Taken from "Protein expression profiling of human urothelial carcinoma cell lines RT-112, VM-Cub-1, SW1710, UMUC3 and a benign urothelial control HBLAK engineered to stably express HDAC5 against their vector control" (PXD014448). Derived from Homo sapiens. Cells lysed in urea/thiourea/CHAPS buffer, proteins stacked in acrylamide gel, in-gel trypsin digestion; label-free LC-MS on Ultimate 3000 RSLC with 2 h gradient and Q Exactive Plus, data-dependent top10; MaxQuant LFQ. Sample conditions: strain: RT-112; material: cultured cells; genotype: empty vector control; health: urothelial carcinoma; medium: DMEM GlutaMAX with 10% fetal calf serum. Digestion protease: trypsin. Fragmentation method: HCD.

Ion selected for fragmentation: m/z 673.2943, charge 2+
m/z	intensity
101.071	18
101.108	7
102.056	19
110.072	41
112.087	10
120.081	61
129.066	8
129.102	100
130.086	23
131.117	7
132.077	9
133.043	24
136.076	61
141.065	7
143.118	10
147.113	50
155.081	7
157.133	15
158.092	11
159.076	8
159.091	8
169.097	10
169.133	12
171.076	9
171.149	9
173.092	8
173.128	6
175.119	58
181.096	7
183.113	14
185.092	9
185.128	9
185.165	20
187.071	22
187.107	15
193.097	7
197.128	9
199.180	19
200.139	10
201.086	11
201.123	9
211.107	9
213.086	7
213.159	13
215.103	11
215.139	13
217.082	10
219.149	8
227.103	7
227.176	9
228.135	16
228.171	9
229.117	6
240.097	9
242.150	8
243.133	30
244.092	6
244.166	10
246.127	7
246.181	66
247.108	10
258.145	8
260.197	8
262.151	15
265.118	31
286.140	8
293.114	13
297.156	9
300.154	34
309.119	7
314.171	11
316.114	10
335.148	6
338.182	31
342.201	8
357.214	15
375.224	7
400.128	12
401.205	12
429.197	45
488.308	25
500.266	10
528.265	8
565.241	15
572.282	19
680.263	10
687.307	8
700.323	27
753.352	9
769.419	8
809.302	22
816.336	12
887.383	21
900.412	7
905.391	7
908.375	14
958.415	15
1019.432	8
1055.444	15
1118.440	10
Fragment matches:
175.12,y1 +R
262.15,y2 +S
572.28,y4 +FY
687.31,y5 +D
887.38,y7 +AE
958.42,y8 +A
1118.44,y9 +C(cam)
228.14,b2 +LN
158.09,y1-NH3
335.15,y5-H2O++
211.11,b2-NH3
200.14,a2
102.06,imm E
112.09,imm R-NH3
120.08,imm F
133.04,imm C(cam)
136.08,imm Y
Peptide call: LNC(cam)AAEDFYSR
Est. probability: 0.99
PTMs: carbamidomethylation on C3 | Theoretical neutral mass: 1344.5769 Da | Matched intensity: 23% | Cleavages seen: 7 of 10 | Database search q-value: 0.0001 | Protein's organism: Homo sapiens